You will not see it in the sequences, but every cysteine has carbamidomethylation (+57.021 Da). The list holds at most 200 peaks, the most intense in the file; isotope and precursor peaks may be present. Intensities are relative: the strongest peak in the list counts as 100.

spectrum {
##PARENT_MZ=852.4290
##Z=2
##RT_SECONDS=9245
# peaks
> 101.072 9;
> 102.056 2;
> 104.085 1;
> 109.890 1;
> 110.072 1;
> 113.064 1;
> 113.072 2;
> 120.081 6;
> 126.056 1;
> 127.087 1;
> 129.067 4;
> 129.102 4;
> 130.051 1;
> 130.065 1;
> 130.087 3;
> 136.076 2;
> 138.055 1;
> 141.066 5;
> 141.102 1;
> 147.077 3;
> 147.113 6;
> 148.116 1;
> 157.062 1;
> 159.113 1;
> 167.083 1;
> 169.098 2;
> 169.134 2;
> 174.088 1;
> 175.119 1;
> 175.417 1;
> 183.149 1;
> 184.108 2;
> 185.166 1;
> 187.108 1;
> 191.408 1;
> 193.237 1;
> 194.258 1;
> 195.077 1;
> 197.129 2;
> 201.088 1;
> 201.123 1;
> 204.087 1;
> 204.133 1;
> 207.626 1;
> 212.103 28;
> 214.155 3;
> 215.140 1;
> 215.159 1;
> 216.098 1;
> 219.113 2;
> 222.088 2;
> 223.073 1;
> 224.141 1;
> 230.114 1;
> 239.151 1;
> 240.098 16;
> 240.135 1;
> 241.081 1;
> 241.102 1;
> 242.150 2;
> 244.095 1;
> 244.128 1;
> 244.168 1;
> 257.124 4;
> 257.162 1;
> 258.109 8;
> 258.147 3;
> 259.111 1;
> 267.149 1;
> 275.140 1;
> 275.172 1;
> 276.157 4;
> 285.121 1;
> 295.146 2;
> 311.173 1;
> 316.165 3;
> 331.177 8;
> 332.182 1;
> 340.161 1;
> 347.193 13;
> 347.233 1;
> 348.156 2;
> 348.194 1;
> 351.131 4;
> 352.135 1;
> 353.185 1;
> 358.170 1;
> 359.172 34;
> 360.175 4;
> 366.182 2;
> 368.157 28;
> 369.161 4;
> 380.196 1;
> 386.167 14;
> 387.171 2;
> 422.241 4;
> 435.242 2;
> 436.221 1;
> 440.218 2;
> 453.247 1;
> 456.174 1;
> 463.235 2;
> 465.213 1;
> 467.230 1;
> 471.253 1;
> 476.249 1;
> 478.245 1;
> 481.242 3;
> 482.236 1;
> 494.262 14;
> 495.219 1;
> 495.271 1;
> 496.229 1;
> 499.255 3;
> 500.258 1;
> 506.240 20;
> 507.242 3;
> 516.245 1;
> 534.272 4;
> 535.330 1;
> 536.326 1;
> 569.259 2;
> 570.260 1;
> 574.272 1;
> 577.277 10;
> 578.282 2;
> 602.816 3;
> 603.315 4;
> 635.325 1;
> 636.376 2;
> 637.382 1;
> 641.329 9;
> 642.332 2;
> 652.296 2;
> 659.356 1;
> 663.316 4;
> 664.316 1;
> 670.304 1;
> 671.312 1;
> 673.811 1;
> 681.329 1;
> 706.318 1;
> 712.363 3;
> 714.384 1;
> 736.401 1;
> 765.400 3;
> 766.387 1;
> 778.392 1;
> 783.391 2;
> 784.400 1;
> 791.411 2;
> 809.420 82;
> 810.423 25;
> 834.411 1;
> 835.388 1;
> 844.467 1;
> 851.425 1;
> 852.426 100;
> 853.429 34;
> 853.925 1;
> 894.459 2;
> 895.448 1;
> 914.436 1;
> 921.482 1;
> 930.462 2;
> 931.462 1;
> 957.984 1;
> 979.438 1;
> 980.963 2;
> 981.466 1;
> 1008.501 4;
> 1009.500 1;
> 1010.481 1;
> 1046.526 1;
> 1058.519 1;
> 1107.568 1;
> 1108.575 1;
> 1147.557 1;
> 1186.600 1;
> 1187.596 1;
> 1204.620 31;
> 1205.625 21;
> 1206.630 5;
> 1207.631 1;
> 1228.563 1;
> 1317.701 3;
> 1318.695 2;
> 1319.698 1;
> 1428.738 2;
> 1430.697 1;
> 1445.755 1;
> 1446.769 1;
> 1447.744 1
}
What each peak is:
147.113  y1 +K
275.172  y2 +Q
422.241  y3 +F
535.330  y4 +L
636.376  y5 +T
894.459  y7 +EE
1008.501  y8 +N
1107.568  y9 +V
1204.620  y10 +P
602.816  y10 2+
1317.701  y11 +L
659.356  y11 2+
1445.755  y12 +Q
258.109  b2 +EQ
386.167  b3 +Q
499.255  b4 +L
809.420  b7 +PVN
129.102  y1-H2O
130.087  y1-NH3
257.162  y2-H2O
258.147  y2-NH3
1186.600  y10-H2O
1187.596  y10-NH3
1428.738  y12-NH3
714.384  y12-H2O 2+
240.098  b2-H2O
241.081  b2-NH3
368.157  b3-H2O
481.242  b4-H2O
791.411  b7-H2O
102.056  a1
230.114  a2
358.170  a3
471.253  a4
169.134  int. PV-CO
197.129  int. PV
214.155  int. QL-CO
215.140  int. TL
216.098  int. NE-CO
242.150  int. QL
244.095  int. NE
257.124  int. QQ
311.173  int. PVN
569.259  int. PVNEE
670.304  int. PVNEET
101.072  imm Q
120.081  imm F
148.116  y1 isotope
215.159  int. QL-CO isotope
241.102  b2-H2O isotope
259.111  b2 isotope
369.161  b3-H2O isotope
387.171  b3 isotope
500.258  b4 isotope
570.260  int. PVNEE isotope
603.315  y10 2+ isotope
637.382  y5 isotope
671.312  int. PVNEET isotope
810.423  b7 isotope
1009.500  y8 isotope
1108.575  y9 isotope
1205.625  y10 isotope
1206.630  y10 2nd isotope
1207.631  y10 3rd isotope
1318.695  y11 isotope
1319.698  y11 2nd isotope
1446.769  y12 isotope
Proposed peptide: EQQLPVNEETLFQK with an M+1 precursor (strong, 90%)
Modifications: none
Formula: C75H119N19O26
Monoisotopic mass: 1701.8574 Da
Protein: Pogo transposable element with ZNF domain (POGZ, Q7Z3K3)
Observed mass: 1702.843 Da (M+1 peak)

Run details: The analysed material came from Homo sapiens. Recorded for this sample: material: cell line; strain: IGROV1. Enzyme: trypsin. Peptide fragmentation: HCD.